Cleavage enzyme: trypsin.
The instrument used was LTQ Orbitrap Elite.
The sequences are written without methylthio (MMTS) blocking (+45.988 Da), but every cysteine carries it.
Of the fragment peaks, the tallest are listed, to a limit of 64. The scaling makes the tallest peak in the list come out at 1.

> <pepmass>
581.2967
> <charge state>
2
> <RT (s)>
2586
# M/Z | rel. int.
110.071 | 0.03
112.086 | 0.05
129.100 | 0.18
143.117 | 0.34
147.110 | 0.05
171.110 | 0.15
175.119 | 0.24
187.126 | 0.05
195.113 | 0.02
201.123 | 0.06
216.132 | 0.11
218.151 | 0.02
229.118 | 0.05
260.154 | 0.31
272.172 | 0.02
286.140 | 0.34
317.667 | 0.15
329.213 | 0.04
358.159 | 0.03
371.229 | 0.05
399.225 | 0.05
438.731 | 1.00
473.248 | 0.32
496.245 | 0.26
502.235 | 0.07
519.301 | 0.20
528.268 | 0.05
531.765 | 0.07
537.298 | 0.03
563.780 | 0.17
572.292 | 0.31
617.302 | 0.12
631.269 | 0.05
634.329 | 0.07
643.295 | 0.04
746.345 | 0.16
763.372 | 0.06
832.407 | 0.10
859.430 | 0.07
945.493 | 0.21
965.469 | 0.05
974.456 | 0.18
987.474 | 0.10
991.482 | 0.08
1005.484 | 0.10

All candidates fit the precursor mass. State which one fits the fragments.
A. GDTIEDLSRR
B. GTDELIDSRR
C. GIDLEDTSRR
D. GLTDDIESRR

C, which is GIDLEDTSRR.

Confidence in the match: 0.99
Identified fragments: 112.086 [Imm-R-NH3]; 143.117 [a2]; 171.110 [b2]; 175.119 [y1]; 201.123 [int(ID-CO)]; 229.118 [int(ID)]; 286.140 [b3]; 317.667 [y5²⁺]; 358.159 [int(DLE)]; 371.229 [a4]; 399.225 [b4]; 438.731 [y7²⁺]; 496.245 [y8²⁺]; 519.301 [y4]; 528.268 [b5]; 572.292 [prec-H2O²⁺]; 617.302 [y5-NH3]; 634.329 [y5]; 643.295 [b6]; 746.345 [y6-NH3]; 763.372 [y6]; 859.430 [y7-NH3]; 974.456 [y8-NH3]; 987.474 [b9]; 991.482 [y8]